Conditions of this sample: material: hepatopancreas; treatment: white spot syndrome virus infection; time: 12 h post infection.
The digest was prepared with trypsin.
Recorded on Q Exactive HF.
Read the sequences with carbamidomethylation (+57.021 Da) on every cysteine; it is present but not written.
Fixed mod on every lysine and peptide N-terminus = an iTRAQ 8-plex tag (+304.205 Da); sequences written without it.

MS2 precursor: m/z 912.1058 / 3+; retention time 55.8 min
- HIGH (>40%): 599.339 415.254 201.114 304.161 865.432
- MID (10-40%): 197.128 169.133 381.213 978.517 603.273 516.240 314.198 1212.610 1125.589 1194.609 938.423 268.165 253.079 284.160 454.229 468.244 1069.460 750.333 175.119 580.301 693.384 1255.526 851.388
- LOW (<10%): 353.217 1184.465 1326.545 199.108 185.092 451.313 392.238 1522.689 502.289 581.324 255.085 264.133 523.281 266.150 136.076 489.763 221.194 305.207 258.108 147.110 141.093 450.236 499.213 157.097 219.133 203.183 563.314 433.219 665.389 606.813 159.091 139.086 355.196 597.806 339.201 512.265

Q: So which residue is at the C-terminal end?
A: The residue is arginine (R).

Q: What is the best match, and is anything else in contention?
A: SMGIGDLFSPVAADMSTFSPDER (99%)

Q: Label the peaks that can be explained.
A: y1 (175.119), int(AAD) (258.108), int(SPV-18) (266.150), int(PVA) (268.165), int(SPV) (284.160), y2 (304.161), int(PVAA) (339.201), int(SPVA) (355.196), b1 (392.238), int(PVAAD) (454.229), y4-17 (499.213), y4 (516.240), b2 (523.281), b3 (580.301), y5 (603.273), a4 (665.389), b4 (693.384), y6 (750.333), y7 (851.388), b6 (865.432), y8 (938.423), b7 (978.517), y9 (1069.460), b8 (1125.589), b9-18 (1194.609), b9 (1212.610), y11 (1255.526), y12 (1326.545), y14 (1522.689)